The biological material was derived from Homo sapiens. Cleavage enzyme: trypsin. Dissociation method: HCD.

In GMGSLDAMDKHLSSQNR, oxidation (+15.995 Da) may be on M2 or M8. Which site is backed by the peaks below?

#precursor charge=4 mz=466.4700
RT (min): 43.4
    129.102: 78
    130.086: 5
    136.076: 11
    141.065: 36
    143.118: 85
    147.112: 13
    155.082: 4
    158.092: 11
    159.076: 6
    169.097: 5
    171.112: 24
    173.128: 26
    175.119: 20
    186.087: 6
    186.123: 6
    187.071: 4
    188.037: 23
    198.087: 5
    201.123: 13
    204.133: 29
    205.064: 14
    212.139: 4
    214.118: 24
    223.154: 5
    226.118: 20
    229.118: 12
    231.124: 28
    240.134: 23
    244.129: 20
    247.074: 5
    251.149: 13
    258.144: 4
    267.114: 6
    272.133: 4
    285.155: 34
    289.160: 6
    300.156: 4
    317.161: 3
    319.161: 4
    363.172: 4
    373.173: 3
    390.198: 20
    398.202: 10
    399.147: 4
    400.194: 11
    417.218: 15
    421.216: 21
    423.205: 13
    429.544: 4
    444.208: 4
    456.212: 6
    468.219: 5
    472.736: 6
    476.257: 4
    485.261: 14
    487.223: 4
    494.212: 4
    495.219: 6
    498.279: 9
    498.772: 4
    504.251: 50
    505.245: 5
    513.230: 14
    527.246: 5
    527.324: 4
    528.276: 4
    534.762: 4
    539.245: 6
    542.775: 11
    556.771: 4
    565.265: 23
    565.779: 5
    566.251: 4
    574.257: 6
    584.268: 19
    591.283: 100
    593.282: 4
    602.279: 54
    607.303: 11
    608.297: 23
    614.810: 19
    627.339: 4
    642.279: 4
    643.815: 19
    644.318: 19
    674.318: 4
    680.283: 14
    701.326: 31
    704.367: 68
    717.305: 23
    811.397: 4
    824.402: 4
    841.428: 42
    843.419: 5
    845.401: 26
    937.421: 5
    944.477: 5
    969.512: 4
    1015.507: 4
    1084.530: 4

GM(+15.99)GSLDAMDKHLSSQNR, with M2 as the site. M2, not M8, is consistent with y10++ at 608.297, y11++ at 643.815 and y12++ at 701.326.

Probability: 99%
Fragment ions: 141.07 is b2-CH4SO; 158.09 is y1-NH3; 175.12 is y1; 198.09 is b3-CH4SO; 205.06 is b2; 240.13 is int(GSL-H2O); 258.14 is int(GSL); 272.13 is y2-NH3; 289.16 is y2; 300.16 is int(LDA); 373.17 is int(GSLD); 398.20 is b5-CH4SO; 400.19 is y3-NH3; 417.22 is y3; 421.22 is y7++; 429.54 is y11+++; 476.26 is y8-H2O++; 485.26 is y8++; 487.22 is y4-NH3; 504.25 is y4; 513.23 is b6-CH4SO; 542.78 is y9++; 574.26 is y5-NH3; 584.27 is b7-CH4SO; 591.28 is y5; 608.30 is y10++; 643.82 is y11++; 644.32 is y11++ M+1; 701.33 is y12++; 704.37 is y6; 824.40 is y7-NH3; 841.43 is y7; 969.51 is y8